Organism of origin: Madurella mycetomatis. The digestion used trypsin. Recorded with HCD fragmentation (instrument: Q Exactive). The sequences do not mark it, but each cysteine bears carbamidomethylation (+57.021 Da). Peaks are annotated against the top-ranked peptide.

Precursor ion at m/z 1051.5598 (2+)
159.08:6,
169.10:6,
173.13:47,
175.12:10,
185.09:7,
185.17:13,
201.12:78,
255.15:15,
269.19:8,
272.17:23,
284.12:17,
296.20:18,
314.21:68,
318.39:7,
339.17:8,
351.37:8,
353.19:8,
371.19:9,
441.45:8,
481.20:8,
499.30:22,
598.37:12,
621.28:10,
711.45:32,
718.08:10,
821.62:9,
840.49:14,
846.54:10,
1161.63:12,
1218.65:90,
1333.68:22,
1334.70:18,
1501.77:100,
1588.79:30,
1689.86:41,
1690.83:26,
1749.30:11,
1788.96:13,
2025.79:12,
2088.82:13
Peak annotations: y1 = 175.12 | y2 = 272.17 | y4 = 499.30 | y5 = 598.37 | y6 = 711.45 | y7 = 840.49 | y10 = 1161.63 | y11 = 1218.65 | y12 = 1333.68 | y14 = 1501.77 | y15 = 1588.79 | y16 = 1689.86 | b2 = 201.12 | b3 = 314.21 | y2-NH3 = 255.15 | b3-H2O = 296.20 | a2 = 173.13 | internal-GT = 159.08 | internal-PA = 169.10 | internal-SP = 185.09 | internal-PAD = 284.12
Shortlist: {"SILVTSPADGGTYELVNLPR": "firm"}
Modifications: none
Elemental formula: C93H152N24O31
Mass error: -0.2 ppm
Intensity explained: 76%
Protein: Coatomer subunit alpha (MMYC01_208618, A0A175VTN6)
Organism: Madurella mycetomatis